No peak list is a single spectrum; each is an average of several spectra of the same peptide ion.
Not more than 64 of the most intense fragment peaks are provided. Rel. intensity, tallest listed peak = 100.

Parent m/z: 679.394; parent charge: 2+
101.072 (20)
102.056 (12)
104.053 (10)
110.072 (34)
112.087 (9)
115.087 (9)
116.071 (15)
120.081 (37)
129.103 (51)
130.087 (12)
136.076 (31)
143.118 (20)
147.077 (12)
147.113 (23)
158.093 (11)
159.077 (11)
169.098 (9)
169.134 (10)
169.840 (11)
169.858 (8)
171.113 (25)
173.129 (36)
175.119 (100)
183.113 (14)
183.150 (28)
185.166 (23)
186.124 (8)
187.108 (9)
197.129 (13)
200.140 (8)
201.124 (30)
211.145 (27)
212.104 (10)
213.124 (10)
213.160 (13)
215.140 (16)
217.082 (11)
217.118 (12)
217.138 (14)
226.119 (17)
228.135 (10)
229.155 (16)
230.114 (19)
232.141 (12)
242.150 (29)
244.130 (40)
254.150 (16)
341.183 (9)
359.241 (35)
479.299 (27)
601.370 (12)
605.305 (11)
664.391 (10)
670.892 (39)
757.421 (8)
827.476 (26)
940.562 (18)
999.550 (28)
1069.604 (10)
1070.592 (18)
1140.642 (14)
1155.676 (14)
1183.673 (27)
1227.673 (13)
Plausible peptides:
1. LSAELSRLEALR [0.99]
Theoretical neutral mass: 1356.7725 Da; Matched intensity: 42%; Cleavages seen: 6 of 11; Protein: RNA polymerase-associated protein RapA (rapA, P60240); Order taken from the database: L1-S2, A3-E4, L5-R7, L8-E9
Annotation:
101.072 (20) [?]
102.056 (12) [imm(E)]
104.053 (10) [?]
110.072 (34) [?]
112.087 (9) [imm(R-NH3)]
115.087 (9) [?]
116.071 (15) [?]
120.081 (37) [?]
129.103 (51) [?]
130.087 (12) [?]
136.076 (31) [?]
143.118 (20) [?]
147.077 (12) [?]
147.113 (23) [?]
158.093 (11) [y1-NH3]
159.077 (11) [?]
169.098 (9) [?]
169.134 (10) [?]
169.840 (11) [?]
169.858 (8) [?]
171.113 (25) [?]
173.129 (36) [a2]
175.119 (100) [y1]
183.113 (14) [b2-H2O]
183.150 (28) [?]
185.166 (23) [?]
186.124 (8) [?]
187.108 (9) [?]
197.129 (13) [?]
200.140 (8) [?]
201.124 (30) [b2]
211.145 (27) [?]
212.104 (10) [?]
213.124 (10) [?]
213.160 (13) [?]
215.140 (16) [?]
217.082 (11) [?]
217.118 (12) [?]
217.138 (14) [?]
226.119 (17) [?]
228.135 (10) [?]
229.155 (16) [?]
230.114 (19) [?]
232.141 (12) [?]
242.150 (29) [?]
244.130 (40) [?]
254.150 (16) [b3-H2O]
341.183 (9) [?]
359.241 (35) [y3]
479.299 (27) [y8²⁺]
601.370 (12) [y5]
605.305 (11) [?]
664.391 (10) [?]
670.892 (39) [p-NH3²⁺]
757.421 (8) [b7]
827.476 (26) [y7-NH3]
940.562 (18) [y8-NH3]
999.550 (28) [b9]
1069.604 (10) [y9-NH3]
1070.592 (18) [b10]
1140.642 (14) [y10-NH3]
1155.676 (14) [a11]
1183.673 (27) [b11]
1227.673 (13) [y11-NH3]

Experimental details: Sample species: Escherichia coli. MS2 fragmentation method: HCD.